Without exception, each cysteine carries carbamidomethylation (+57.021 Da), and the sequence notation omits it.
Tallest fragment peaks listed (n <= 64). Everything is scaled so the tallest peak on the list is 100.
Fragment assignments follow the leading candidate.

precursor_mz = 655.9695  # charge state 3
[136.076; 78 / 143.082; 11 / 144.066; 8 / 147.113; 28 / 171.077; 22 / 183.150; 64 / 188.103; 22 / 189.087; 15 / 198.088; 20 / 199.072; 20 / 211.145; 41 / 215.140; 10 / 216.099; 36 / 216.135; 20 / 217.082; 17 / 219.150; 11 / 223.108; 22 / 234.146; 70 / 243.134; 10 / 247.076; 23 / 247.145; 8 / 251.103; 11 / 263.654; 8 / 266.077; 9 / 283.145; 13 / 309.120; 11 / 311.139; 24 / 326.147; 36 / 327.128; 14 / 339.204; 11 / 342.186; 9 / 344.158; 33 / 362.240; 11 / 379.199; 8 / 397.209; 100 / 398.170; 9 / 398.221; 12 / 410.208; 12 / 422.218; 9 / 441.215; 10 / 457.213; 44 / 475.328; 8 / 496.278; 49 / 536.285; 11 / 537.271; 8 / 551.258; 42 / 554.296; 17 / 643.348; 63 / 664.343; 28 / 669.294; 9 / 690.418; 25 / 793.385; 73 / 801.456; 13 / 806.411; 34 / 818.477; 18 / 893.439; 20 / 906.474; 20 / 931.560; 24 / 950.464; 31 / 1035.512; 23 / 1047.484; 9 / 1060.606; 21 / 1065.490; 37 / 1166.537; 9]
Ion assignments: immonium Y = 136.076, y1 = 147.113, internal PI-CO = 183.150, a2 = 188.103, internal N(deam)T-CO = 189.087, b2-H2O = 198.088, b2-NH3 = 199.072, internal PI = 211.145, b2 = 216.099, y2-H2O = 216.135, internal N(deam)T = 217.082, internal FV-CO = 219.150, internal SY-CO = 223.108, y2 = 234.146, internal MN(deam) = 247.076, internal FV = 247.145, internal SY = 251.103, internal YF-CO = 283.145, internal YF = 311.139, b3-H2O = 326.147, b3-NH3 = 327.128, internal QPI = 339.204, internal PIM = 342.186, b3 = 344.158, y3-H2O = 379.199, y3 = 397.209, internal SYF = 398.170, internal YFV = 410.208, b4 = 441.215, internal PIMN(deam) = 457.213, y4 = 496.278, b5-H2O = 536.285, b5-NH3 = 537.271, b5 = 554.296, y5 = 643.348, y6 = 806.411, y7 = 893.439, y8 = 950.464, y9-H2O = 1047.484, y9 = 1065.490, y10 = 1166.537
ID: NTQPIMN(deam)TN(deam)GSYFVYSK
How sure: very strong
Formula: C87H128N20O30S | Monoisotopic mass: 1964.8826 Da | Share of listed intensity explained: 73% | Cleavages seen: 14 of 16 | Order not fixed by the main ion series: N1-T2, M6-N7

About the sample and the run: Mouse G1E-ΔEnh erythroid cells lacking Samd14 were engineered to express HA-tagged Samd14 or empty vector. Anti-HA pulldowns were analysed by mass spectrometry to find Samd14-interacting proteins, such as the actin capping protein complex. Recorded for this sample: organism: Mus musculus; material: G1E-ΔEnh cells, anti-HA pulldown. The spectra were recorded on Q Exactive.